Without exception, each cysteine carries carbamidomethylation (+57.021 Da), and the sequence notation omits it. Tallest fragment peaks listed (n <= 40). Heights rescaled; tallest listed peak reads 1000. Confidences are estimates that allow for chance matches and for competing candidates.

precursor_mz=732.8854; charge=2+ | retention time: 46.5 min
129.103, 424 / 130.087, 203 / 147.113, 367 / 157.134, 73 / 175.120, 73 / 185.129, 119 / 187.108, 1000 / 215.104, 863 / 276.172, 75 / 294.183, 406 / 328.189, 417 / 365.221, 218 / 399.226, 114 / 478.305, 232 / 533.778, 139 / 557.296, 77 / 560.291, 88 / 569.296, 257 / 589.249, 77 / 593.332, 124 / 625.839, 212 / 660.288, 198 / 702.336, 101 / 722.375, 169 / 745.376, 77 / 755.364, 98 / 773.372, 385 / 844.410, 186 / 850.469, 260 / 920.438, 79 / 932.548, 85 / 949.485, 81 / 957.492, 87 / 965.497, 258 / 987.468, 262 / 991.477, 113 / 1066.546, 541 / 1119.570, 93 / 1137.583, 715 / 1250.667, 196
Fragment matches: y1 (147.113), y2 (294.183), y3 (365.221), y4 (478.305), y5 (593.332), y6 (722.375), y7 (850.469), y8 (965.497), y9 (1066.546), y9^2+ (533.778), y10 (1137.583), y10^2+ (569.296), y11 (1250.667), y11^2+ (625.839), b2 (215.104), b3 (328.189), b4 (399.226), b9 (987.468), y1-18 (129.103), y1-17 (130.087), y2-18 (276.172), y10-18 (1119.570), y10-18^2+ (560.291), a2 (187.108), internal IA-28 (157.134), internal IA (185.129)
Possible sequences:
  DVIATDKEDIAFK	99%
Formula: C65H105N15O23 | Intensity explained: 82% | Protein: Malate dehydrogenase (MDH1, A0A6J2FBK6) | Protein positions: 67-79 | Order not shown by the fragments: D1-V2

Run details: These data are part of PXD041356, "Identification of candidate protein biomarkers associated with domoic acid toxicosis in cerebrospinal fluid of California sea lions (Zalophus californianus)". Species sampled: Zalophus californianus. The sample: material: cerebrospinal fluid; setting: stranded animals in rehabilitation, collected post-mortem. Proteins were subjected to digestion with trypsin. The peptides were measured on Orbitrap Fusion Lumos.